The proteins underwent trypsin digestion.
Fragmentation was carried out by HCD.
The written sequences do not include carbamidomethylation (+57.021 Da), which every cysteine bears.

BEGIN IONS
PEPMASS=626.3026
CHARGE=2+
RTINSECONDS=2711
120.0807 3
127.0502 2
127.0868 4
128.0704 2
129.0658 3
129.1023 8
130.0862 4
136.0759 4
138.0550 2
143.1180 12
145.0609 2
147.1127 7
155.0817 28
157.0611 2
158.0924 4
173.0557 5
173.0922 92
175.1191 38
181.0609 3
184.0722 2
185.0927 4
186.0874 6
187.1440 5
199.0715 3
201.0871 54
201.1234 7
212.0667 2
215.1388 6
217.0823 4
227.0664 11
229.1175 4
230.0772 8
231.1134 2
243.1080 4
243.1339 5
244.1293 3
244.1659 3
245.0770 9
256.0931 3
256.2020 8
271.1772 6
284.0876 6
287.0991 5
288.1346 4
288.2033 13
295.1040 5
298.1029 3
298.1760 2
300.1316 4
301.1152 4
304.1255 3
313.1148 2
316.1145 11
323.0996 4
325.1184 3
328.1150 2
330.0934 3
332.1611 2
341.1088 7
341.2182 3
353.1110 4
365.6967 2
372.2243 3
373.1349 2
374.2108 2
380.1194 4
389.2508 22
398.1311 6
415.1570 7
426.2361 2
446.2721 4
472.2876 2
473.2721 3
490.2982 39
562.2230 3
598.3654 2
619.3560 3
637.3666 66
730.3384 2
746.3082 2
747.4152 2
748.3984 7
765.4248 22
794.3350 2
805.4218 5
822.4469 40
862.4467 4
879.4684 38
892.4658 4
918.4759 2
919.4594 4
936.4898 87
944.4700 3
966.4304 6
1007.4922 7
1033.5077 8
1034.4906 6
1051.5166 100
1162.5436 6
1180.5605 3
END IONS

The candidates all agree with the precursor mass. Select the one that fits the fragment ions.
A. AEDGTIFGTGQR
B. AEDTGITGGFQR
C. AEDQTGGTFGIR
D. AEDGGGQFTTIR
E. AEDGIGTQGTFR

D, peptide AEDGGGQFTTIR.

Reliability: near certain, 99%
Annotation: 120.08 -> imm. F, 145.06 -> internal-DG-CO, 158.09 -> y1-NH3, 173.06 -> internal-DG, 173.09 -> a2, 175.12 -> y1, 186.09 -> internal-GQ, 187.14 -> internal-TI-CO, 201.09 -> b2, 215.14 -> internal-TI, 217.08 -> internal-ED-CO, 227.07 -> internal-ED-H2O, 230.08 -> internal-DGG, 243.11 -> internal-GGQ, 245.08 -> internal-ED, 271.18 -> y2-NH3, 287.10 -> internal-DGGG, 288.20 -> y2, 298.10 -> b3-H2O, 300.13 -> internal-GGGQ, 316.11 -> b3, 372.22 -> y3-NH3, 373.13 -> b4, 374.21 -> y6-H2O++, 389.25 -> y3, 472.29 -> y4-H2O, 473.27 -> y4-NH3, 490.30 -> y4, 619.36 -> y5-H2O, 637.37 -> y5, 747.42 -> y6-H2O, 748.40 -> y6-NH3, 765.42 -> y6, 805.42 -> y7-NH3, 822.45 -> y7, 862.45 -> y8-NH3, 879.47 -> y8, 918.48 -> y9-H2O, 919.46 -> y9-NH3, 936.49 -> y9, 1033.51 -> y10-H2O, 1034.49 -> y10-NH3, 1051.52 -> y10, 1162.54 -> y11-H2O, 1180.56 -> y11